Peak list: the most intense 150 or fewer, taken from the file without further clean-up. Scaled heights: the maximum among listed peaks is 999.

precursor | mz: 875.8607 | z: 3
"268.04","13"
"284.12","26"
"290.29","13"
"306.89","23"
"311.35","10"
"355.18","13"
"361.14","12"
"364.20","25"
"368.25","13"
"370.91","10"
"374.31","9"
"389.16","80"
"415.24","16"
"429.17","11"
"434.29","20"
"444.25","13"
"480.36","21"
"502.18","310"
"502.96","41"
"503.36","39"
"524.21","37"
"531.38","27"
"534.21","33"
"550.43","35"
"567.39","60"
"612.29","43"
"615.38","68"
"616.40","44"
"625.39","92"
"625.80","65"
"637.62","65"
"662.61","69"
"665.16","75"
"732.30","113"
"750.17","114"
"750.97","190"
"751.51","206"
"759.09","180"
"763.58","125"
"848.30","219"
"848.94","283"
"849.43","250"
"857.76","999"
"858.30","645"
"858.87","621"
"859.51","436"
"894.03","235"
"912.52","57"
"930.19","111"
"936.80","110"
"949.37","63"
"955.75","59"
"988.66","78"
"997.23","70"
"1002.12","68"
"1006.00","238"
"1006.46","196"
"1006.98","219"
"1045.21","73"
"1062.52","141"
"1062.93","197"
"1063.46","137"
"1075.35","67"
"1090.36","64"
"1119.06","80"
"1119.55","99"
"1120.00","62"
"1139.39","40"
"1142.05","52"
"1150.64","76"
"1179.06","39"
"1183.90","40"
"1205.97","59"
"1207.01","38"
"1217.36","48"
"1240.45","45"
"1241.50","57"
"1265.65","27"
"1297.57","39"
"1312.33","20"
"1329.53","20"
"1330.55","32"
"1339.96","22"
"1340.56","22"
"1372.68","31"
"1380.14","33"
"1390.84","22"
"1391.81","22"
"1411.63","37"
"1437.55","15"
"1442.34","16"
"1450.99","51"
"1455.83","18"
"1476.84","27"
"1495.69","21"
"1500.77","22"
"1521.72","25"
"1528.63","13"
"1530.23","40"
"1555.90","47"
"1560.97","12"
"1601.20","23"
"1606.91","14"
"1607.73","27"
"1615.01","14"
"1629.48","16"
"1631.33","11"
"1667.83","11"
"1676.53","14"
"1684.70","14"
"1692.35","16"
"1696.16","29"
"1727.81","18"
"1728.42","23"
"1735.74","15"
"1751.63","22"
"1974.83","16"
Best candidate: TILSGTDGSTIGILLLTIQLLIIEK (good, 90%)
Modified residues: none
Molecular formula: C120H213N27O37
Calculated mass: 2624.5616 Da
Mass error: -0.5 ppm
Intensity explained: 13%
Organism: Saccharomyces cerevisiae
Neutral mass: 2624.560 Da
Order not shown by the fragments: T1-L14, T17-L20, I23-E24
Assigned peaks: 389.16 is y_3; 502.18 is y_4; 615.38 is y_5; 1183.90 is y_10; 1329.53 is b_14; 1555.90 is b_16; 1006.00 is b_20^2; 1062.93 is b_21^2; 1119.55 is b_22^2; 1240.45 is b_24^2; 997.23 is b_20-18^2

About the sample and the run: Sample source (organism): Saccharomyces cerevisiae. Conditions of this sample: material: Rad3-protein A immunoprecipitate (TFIIH) from whole-cell extract; medium: CSM minus leucine; extract: IgG pull-down, TEV elution, trypsin digest. The enzyme used for digestion was trypsin. The experiment used Orbitrap Eclipse as its mass spectrometer. Fragment masses are of low resolution, good to about 0.5 m/z.